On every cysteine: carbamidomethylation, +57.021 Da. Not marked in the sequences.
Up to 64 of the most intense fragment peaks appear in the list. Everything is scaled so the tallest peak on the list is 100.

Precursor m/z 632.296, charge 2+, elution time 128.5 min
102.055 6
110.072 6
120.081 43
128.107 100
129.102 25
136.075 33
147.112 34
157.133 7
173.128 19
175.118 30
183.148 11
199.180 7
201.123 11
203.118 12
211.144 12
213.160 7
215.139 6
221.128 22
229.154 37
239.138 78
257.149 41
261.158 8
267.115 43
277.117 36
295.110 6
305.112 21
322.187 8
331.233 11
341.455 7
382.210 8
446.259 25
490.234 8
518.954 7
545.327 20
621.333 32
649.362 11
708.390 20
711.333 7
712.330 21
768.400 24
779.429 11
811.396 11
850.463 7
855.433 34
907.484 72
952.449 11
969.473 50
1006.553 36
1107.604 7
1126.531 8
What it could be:
  M[Oxidation]FNSFGELFR (prob. 0.99)
Chemical formula: C58H82N14O16S | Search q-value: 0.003 | Protein: Chorismate synthase (aroC, B9L7C8) | Stretches of unproven order: M1-F2, G6-L8
Assigned peaks:
102.055 6 imm E
110.072 6 ?
120.081 43 imm F
128.107 100 ?
129.102 25 ?
136.075 33 ?
147.112 34 ?
157.133 7 ?
173.128 19 ?
175.118 30 y1
183.148 11 ?
199.180 7 ?
201.123 11 ?
203.118 12 ?
211.144 12 ?
213.160 7 ?
215.139 6 ?
221.128 22 ?
229.154 37 ?
239.138 78 ?
257.149 41 ?
261.158 8 ?
267.115 43 a2
277.117 36 ?
295.110 6 b2
305.112 21 ?
322.187 8 y2
331.233 11 ?
341.455 7 ?
382.210 8 ?
446.259 25 ?
490.234 8 ?
518.954 7 ?
545.327 20 ?
621.333 32 y5
649.362 11 ?
708.390 20 ?
711.333 7 ?
712.330 21 ?
768.400 24 y6
779.429 11 ?
811.396 11 ?
850.463 7 ?
855.433 34 y7
907.484 72 ?
952.449 11 y8-NH3
969.473 50 y8
1006.553 36 ?
1107.604 7 ?
1126.531 8 ?

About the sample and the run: The sample was prepared from Nautilia sp. PV-1. Recorded for this sample: strain: PV-1; material: cells; genome: NZ_CP026530. enzyme=trypsin. These spectra were measured on Q Exactive HF.